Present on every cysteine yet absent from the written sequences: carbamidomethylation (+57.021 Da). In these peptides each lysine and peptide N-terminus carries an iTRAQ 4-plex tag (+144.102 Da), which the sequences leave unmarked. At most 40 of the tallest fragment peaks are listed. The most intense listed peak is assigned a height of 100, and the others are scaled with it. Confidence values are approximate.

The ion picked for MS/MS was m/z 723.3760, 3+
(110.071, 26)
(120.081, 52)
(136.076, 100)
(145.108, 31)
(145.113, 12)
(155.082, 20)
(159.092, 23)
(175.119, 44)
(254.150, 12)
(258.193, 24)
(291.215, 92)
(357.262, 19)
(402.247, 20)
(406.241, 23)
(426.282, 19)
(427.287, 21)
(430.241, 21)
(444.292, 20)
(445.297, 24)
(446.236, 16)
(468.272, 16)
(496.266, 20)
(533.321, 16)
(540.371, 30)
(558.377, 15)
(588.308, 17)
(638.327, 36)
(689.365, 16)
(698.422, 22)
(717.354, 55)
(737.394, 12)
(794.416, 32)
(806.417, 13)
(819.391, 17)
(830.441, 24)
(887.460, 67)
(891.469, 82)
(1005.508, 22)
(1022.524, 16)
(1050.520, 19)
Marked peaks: immonium F (120.081) | immonium Y (136.076) | whole tag (145.108) | int. PG (155.082) | y1+ (175.119) | int. PGV (254.150) | a3+ (402.247) | b3+ (430.241) | y8++ (446.236) | b5+ (588.308) | y5+ (638.327) | b6+ (717.354) | y6+ (737.394) | y7+ (794.416) | b7+ (830.441) | b8+ (887.460) | y8+ (891.469) | y9+ (1005.508) | a9+ (1022.524) | b9+ (1050.520)
Candidate sequences:
#1 DGLTGELGYLNPGVFTQSR, almost certain, 99%
Modified residues: only the fixed ones | Precursor mass error: +1.4 ppm | Explained intensity: 60% | Cleavages seen: 12 of 18 | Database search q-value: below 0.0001 | Organism: Mus musculus | Measured neutral mass: 2167.106 Da | Order not shown by the fragments: D1-L3, T4-G5, F15-S18

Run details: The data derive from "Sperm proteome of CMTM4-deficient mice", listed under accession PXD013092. This one is from Mus musculus. Sample conditions: material: sperm; itraq mix: Cmtm4 knockout and wild type. Peptides were generated by digestion with trypsin. Acquisition instrument: Q Exactive.